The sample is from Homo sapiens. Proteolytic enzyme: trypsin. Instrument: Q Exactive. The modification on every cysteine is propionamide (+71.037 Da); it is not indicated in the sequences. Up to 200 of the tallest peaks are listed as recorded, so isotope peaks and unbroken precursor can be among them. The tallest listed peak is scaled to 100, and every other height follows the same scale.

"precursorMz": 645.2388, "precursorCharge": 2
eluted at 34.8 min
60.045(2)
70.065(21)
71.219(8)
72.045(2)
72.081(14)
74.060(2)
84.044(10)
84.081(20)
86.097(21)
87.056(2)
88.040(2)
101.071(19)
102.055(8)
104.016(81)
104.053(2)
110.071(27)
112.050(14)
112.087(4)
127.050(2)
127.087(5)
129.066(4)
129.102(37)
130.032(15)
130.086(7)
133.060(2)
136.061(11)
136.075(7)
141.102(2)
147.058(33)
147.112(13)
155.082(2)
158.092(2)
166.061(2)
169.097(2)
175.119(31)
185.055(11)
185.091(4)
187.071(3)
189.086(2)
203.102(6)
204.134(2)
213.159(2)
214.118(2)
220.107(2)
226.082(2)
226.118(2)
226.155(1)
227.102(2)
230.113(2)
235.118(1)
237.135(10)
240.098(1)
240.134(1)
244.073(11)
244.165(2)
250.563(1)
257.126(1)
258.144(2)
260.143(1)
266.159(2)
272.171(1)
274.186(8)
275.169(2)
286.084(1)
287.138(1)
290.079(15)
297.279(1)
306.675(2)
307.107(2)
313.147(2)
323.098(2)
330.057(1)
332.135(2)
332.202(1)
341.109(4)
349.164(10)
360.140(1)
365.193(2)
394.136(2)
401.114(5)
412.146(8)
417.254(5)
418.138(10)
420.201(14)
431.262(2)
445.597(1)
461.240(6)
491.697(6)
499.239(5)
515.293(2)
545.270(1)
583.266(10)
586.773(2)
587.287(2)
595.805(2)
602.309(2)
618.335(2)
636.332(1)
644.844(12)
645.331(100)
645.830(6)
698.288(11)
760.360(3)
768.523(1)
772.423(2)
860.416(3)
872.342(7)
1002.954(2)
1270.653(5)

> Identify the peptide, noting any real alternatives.
CDQCDYACR
ID confidence: 0.99

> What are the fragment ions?
  84.044 Imm-Q-NH3
  88.040 Imm-D
  101.071 Imm-Q
  112.087 Imm-R-NH3
  136.075 Imm-Y
  147.058 a1
  158.092 y1-NH3
  175.119 y1
  290.079 b2
  332.135 y2-NH3
  349.164 y2
  401.114 b3-NH3
  418.138 b3
  420.201 y3
  491.697 y7-H2O++
  583.266 y4
  698.288 y5
  872.342 y6

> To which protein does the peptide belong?
Transcriptional repressor CTCF (CTCF, P49711), residues 497 to 505.

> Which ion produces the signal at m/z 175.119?
The peak at m/z 175.119 belongs to y1, i.e. the last residue (R), charge 1+.

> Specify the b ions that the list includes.
b2 and b3.